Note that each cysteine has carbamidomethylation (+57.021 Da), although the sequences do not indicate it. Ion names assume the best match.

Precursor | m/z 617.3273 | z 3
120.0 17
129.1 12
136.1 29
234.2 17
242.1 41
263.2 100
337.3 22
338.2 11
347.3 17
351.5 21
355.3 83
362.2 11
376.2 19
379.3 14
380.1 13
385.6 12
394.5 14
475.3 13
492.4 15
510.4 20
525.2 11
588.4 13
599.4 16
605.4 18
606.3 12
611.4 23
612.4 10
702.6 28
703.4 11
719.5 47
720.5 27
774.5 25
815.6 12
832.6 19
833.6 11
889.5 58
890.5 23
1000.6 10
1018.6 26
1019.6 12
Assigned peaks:
y2 234.2
y3 347.3
y4 510.4
y5 611.4
y6 774.5
y7 889.5
y8 1018.6
b2 242.1
b3 379.3
b4 492.4
b5 605.4
b6 719.5
b7 832.6
y1-H2O 129.1
b3-NH3 362.2
b4-NH3 475.3
b5-NH3 588.4
b7-NH3 815.6
immonium Y 136.1
y5 M+1 612.4
b6 M+1 720.5
b7 M+1 833.6
y7 M+1 890.5
y8 M+1 1019.6
Proposed peptide: QLHLLNLEDYTYLSK
Reliability: 99%
Modified residues: none; Formula: C85H132N20O26; Theoretical neutral mass: 1848.9622 Da; Matched intensity: 56%; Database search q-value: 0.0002; Source protein: Myosin E (TGME49_239560, A0A125YIV9); Protein positions: 314-328; Taxon: Toxoplasma gondii; Precursor neutral mass: 1848.960 Da; Order not fixed by the main ion series: Q1-L2, S14-K15

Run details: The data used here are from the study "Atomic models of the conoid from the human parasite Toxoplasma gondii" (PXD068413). The sample was obtained from Toxoplasma gondii. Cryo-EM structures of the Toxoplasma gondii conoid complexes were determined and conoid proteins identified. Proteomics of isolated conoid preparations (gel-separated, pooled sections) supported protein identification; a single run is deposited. Proteins were cut into peptides with trypsin. Measured on Orbitrap Eclipse. Fragments were measured at unit resolution, so match them within 0.5 m/z.